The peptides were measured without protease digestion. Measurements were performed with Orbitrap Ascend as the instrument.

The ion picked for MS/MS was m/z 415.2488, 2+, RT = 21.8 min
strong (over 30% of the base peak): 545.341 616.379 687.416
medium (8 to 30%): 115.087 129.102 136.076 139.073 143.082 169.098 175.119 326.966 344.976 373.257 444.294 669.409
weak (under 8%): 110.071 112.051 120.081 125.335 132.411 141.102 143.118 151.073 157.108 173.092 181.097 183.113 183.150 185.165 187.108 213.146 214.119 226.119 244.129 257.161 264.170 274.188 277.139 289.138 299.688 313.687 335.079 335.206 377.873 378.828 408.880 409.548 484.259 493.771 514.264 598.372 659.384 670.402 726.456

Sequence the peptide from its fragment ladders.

At charge 2+, a precursor m/z of 415.2488 gives a neutral mass of 828.483 Da.

y series, C-terminal end first, starting from the mass of water plus a proton (19.018):
y1 175.119: +156.101 = R
y2 274.188: +99.069 = V
y3 373.257: +99.069 = V
y4 444.294: +71.037 = A
y5 545.341: +101.047 = T
y6 616.379: +71.038 = A
y7 687.416: +71.037 = A
From the end of the y ladder to the whole peptide (MH+): 142.07 = a mass that would fit A + A

b ladder from the N-terminus, baseline proton = 1.007:
b2 143.082: +142.075 = a mass that would fit A + A
b3 214.119: +71.037 = A

From these steps alone: (142.075 Da)AATAVVR.

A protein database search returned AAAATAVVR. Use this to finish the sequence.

Gap 142.075 -> AA (142.074)
Its calculated mass is 828.482 Da, and the precursor gives 828.483.

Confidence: 0.99
Peak annotations:
- 115.087: a2+
- 143.082: b2+
- 157.108: y1-H2O+
- 173.092: int AT
- 175.119: y1+
- 214.119: b3+
- 226.119: int AAT-H2O
- 244.129: int AAT
- 257.161: y2-NH3+
- 264.170: y5-H2O++
- 274.188: y2+
- 299.688: y6-H2O++
- 335.206: y7-H2O++
- 373.257: y3+
- 444.294: y4+
- 545.341: y5+
- 598.372: y6-H2O+
- 616.379: y6+
- 669.409: y7-H2O+
- 687.416: y7+